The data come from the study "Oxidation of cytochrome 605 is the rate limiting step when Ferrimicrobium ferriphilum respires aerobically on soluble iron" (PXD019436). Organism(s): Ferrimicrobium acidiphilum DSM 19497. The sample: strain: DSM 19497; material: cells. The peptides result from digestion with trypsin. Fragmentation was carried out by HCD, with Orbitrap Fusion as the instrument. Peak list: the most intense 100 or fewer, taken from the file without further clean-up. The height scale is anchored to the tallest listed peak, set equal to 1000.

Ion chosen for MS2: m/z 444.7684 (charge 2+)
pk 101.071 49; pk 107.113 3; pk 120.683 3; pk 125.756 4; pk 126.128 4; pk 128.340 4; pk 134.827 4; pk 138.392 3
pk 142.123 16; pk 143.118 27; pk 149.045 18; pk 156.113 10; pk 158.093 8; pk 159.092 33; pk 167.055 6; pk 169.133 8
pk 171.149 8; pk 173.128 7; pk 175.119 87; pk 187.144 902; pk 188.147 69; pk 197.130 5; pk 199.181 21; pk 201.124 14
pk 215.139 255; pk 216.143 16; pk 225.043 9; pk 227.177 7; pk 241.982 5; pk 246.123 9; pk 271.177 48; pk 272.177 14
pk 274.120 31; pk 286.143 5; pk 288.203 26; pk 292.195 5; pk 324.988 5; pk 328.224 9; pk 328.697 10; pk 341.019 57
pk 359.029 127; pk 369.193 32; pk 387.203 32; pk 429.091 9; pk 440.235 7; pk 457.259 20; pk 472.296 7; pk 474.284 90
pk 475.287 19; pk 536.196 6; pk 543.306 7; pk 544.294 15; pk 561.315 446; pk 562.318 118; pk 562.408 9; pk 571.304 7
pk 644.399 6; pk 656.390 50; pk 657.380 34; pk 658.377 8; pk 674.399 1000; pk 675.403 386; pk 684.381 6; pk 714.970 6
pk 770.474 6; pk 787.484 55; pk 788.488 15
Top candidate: TLLSWIR (prob. 99%)
Chemical formula: C42H69N11O10
Theoretical neutral mass: 887.5229 Da
Error: -0.7 ppm
Intensity explained: 89%
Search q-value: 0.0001
Protein's organism: Ferrimicrobium acidiphilum
Neutral mass: 887.522 Da
Assigned peaks:
158.093: y1-NH3
159.092: imm. W
173.128: LS-CO internal
175.119: y1
187.144: a2
188.147: a2 iso1
197.130: b2-H2O
199.181: LL-CO internal
201.124: LS internal
215.139: b2
216.143: b2 iso1
227.177: LL internal
246.123: SW-CO internal
271.177: y2-NH3
272.177: y2-NH3 iso1
274.120: SW internal
288.203: y2
328.224: b3
328.697: y5-H2O^2
369.193: LSW-H2O internal
387.203: LSW internal
457.259: y3-NH3
474.284: y3
475.287: y3 iso1
543.306: y4-H2O
544.294: y4-NH3
561.315: y4
562.318: y4 iso1
656.390: y5-H2O
674.399: y5
675.403: y5 iso1
787.484: y6
788.488: y6 iso1